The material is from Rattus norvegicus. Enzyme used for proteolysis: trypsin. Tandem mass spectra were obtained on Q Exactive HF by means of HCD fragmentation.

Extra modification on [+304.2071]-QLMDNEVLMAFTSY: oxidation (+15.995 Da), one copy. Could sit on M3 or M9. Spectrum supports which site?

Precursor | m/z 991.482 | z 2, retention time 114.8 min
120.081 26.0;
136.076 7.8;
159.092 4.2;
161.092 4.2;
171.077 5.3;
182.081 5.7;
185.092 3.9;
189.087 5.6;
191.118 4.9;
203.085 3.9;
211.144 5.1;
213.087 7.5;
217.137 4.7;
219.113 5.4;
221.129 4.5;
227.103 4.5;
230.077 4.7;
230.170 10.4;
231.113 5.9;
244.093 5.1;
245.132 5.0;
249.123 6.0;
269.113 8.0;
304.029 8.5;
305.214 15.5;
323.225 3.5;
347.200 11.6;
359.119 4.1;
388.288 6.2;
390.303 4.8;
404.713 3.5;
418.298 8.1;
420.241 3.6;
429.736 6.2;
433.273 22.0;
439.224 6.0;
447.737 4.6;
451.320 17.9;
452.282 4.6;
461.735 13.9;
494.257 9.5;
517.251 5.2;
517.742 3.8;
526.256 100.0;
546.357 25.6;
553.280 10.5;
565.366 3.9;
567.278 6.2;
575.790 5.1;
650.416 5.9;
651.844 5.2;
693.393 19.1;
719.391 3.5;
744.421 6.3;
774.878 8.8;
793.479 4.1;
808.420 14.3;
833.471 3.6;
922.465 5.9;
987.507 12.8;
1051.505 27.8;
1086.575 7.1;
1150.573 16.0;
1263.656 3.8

Modification at M3 explains b3 at 693.393, b6 at 1051.505 and b7 at 1150.573; modification at M9 does not. Answer: M3 ([+304.2071]-QLM[+15.9949]DNEVLMAFTSY).

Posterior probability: 0.99
Matched peaks: {"1051.51": "b6", "120.08": "F immonium", "546.36": "b2", "433.27": "b1", "693.39": "b3", "1150.57": "b7", "305.21": "intact tag", "808.42": "b4", "987.51": "b6-CH4SO", "269.11": "y2", "136.08": "Y immonium", "1086.58": "b7-CH4SO", "744.42": "b4-CH4SO", "922.47": "b5", "182.08": "y1", "359.12": "int(DNE)", "1263.66": "b8"}